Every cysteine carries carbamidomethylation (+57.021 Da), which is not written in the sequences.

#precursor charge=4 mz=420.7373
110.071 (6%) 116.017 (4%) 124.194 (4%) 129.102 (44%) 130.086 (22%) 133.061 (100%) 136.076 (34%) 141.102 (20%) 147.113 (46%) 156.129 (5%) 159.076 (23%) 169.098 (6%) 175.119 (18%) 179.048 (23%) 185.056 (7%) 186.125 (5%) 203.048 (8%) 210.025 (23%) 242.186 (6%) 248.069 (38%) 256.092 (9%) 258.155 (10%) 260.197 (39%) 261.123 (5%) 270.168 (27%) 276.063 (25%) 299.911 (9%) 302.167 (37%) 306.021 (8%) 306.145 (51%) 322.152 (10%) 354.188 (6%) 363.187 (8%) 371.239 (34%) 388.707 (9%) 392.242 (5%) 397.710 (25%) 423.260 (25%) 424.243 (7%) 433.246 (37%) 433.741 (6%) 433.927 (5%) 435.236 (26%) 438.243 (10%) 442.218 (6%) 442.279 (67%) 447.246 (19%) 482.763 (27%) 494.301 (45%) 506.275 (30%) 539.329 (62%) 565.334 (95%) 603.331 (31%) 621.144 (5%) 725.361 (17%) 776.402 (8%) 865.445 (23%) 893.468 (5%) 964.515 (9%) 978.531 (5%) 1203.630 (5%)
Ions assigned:
110.071: Imm-H
129.102: a2+
175.119: y1+
258.155: y2-CH4SO+
270.168: y5-CH4SO++
302.167: y5++
322.152: y2+
371.239: y3-CH4SO+
388.707: b8-H2O++
397.710: b8++
435.236: y3+
438.243: b9-H2O++
442.279: y4-CH4SO+
447.246: b9++
482.763: b10++
506.275: y4+
539.329: y5-CH4SO+
603.331: y5+
776.402: b8-H2O+
893.468: b9+
964.515: b10+
Candidate: VGKVEHGSVALPAIM(+15.99)R
Confidence in the match: confident, 99%
Could also be: n/a
Calculated mass: 1678.9189 Da | Precursor error: +0.7 ppm | Bonds covered: 8 of 15 | Order taken from the database: V1-S8

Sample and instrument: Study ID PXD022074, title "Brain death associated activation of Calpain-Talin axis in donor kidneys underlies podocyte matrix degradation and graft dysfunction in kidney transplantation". The origin of the sample is Homo sapiens. Recorded for this sample: run type: fraction series; material: kidney cortex biopsy, pooled; fraction: gel slice 04. Enzyme: trypsin. What were the spectra measured on? Q Exactive HF.